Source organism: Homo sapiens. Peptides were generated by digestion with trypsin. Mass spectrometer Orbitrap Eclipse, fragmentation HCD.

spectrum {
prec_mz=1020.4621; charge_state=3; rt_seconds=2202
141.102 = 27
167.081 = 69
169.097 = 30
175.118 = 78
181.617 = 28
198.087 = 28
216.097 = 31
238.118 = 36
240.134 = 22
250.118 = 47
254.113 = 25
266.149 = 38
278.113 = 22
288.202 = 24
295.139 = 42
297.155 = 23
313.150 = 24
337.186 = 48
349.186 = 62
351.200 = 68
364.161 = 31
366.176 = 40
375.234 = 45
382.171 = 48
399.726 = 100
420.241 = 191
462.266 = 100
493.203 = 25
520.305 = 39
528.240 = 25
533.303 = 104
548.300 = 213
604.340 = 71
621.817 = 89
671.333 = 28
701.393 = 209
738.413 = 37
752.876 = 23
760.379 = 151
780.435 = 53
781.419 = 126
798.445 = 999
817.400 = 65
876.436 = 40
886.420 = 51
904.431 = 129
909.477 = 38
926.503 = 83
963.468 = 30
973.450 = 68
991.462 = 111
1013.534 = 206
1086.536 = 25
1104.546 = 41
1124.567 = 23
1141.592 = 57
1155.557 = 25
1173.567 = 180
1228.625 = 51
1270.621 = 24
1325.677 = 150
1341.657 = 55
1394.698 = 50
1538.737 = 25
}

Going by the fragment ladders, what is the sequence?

The precursor ion (m/z 1020.4621, charge 3+) has a neutral mass of 3058.364 Da.

In the y series, reading runs from the C-terminus and begins at water plus a proton (19.018):
y1 175.118: +156.100 = R
y2 288.202: +113.084 = L/I
y3 375.234: +87.032 = S
y4 462.266: +87.032 = S
y5 533.303: +71.037 = A
y6 604.340: +71.037 = A
y7 701.393: +97.053 = P
y8 798.445: +97.052 = P
y9 926.503: +128.058 = Q
y10 1013.534: +87.031 = S
y11 1141.592: +128.058 = Q
y12 1228.625: +87.033 = S
y13 1325.677: +97.052 = P
What remains between the final y ion and the whole peptide (MH+)? 1733.69 = a gap (residues unknown)

The b ions, taken from the N-terminus, build up from a proton (1.007):
b1 420.241: +419.234 = D with the terminal +304.21
b2 548.300: +128.059 = Q
b4 760.379: +212.079 = a gap consistent with D + P
b5 817.400: +57.021 = G
b6 904.431: +87.031 = S
b7 991.462: +87.031 = S
b8 1104.546: +113.084 = L/I

The complement of y 1325.677 lies 630.16 from b 1104.546: a gap (residues unknown)

Sequence with mass gaps: [+304.2071]-DQ[212.079 Da]GSSL[630.16 Da]PSQSQPPAASSLR. L stands for leucine or isoleucine, which have the same mass.

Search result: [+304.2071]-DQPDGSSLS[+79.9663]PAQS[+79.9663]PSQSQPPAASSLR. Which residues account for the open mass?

212.079 Da is PD, whose residues add up to 212.080.
630.16 Da is S[+79.9663]PAQS[+79.9663], whose residues add up to 630.145.
Its calculated mass is 3058.361 Da, and the precursor gives 3058.364.

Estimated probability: 99%
Labelled peaks:
  175.118 y1
  288.202 y2
  375.234 y3
  462.266 y4
  533.303 y5
  604.340 y6
  701.393 y7
  351.200 y7^2+
  798.445 y8
  399.726 y8^2+
  926.503 y9
  1013.534 y10
  1141.592 y11
  1228.625 y12
  1325.677 y13
  420.241 b1
  548.300 b2
  760.379 b4
  817.400 b5
  904.431 b6
  991.462 b7
  1104.546 b8
  780.435 y8-H2O
  781.419 y8-NH3
  909.477 y9-NH3
  1124.567 y11-NH3
  1394.698 y14-H3PO4
  886.420 b6-H2O
  973.450 b7-H2O
  1086.536 b8-H2O
  1173.567 b9-H3PO4
  1270.621 b10-H3PO4
  1341.657 b11-H3PO4
  520.305 a2
  876.436 a6
  963.468 a7
  141.102 internal PA-CO
  169.097 internal PA
  198.087 internal SQ-H2O
  216.097 internal SQ
  240.134 internal PAA
  266.149 internal PPA
  295.139 internal PSQ-H2O
  297.155 internal PAQ
  313.150 internal PSQ
  337.186 internal PPAA
  528.240 internal PSQSQ